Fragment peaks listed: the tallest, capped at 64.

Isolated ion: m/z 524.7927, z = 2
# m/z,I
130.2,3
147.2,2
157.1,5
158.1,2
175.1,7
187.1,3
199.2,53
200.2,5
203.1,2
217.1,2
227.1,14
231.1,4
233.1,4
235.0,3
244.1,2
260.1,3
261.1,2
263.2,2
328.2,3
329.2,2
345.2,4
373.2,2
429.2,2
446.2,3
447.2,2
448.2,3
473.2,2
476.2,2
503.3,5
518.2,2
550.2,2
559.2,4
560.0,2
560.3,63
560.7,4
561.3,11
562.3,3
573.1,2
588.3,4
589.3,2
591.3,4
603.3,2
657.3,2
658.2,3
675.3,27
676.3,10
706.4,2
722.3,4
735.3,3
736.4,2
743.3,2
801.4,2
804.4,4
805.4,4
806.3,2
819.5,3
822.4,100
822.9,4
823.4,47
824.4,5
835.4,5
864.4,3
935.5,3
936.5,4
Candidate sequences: {"LIFDGGTGLR": 0.50, "LIFDGGTGIR": 0.50}
Mass alone cannot separate the I and L versions.
Peak assignments for the leading candidate:
| m/z | ion |
|---|---|
| 157.1 | y1-H2O |
| 175.1 | y1 |
| 199.2 | a2 |
| 227.1 | b2 |
| 328.2 | y3-NH3 |
| 345.2 | y3 |
| 429.2 | y4-NH3 |
| 446.2 | y4 |
| 503.3 | y5 |
| 560.3 | y6 |
| 603.3 | b6 |
| 657.3 | y7-H2O |
| 658.2 | y7-NH3 |
| 675.3 | y7 |
| 676.3 | y7 iso1 |
| 743.3 | b8-H2O |
| 804.4 | y8-H2O |
| 805.4 | y8-NH3 |
| 806.3 | y8-NH3 iso1 |
| 822.4 | y8 |
| 935.5 | y9 |

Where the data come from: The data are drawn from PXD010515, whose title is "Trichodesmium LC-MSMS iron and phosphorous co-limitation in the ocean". The sample analysed here came from Trichodesmium erythraeum IMS101. The proteins had been digested by trypsin. Source instrument: Orbitrap Fusion. Fragment tolerance: 0.5 m/z.